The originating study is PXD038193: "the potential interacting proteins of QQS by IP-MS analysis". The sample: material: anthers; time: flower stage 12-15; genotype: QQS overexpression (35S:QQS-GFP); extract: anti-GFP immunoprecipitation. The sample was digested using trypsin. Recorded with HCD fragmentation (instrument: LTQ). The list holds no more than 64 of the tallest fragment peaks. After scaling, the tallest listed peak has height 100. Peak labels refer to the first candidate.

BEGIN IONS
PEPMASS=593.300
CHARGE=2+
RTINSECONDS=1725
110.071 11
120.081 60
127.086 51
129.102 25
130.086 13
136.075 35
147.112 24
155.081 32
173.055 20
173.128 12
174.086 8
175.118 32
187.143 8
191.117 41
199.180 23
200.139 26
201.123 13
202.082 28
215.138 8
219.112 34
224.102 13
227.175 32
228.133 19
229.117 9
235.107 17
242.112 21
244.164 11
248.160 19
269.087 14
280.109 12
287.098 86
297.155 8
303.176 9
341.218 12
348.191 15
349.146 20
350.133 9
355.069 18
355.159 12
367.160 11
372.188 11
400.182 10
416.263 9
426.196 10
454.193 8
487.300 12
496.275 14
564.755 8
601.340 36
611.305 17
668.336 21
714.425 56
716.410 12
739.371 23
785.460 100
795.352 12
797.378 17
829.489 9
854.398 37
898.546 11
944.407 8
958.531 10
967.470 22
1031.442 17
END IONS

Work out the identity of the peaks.
  175.118 y1
  668.336 y6
  739.371 y7
  854.398 y8
  219.112 b2
  297.155 y5-H2O++
  191.117 a2
  120.081 F immonium
  136.075 Y immonium

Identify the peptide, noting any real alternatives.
{"AFIDAGYVSSR": "very strong"}
Further peaks fit a co-eluting peptide: DGNIALNAIQR/2 at m/z 592.82, with b2 173.055, b3 287.098, y2 303.176, b4 400.182, y3 416.263, y4 487.300, y5 601.340, y6 714.425, y7 785.460, y8 898.546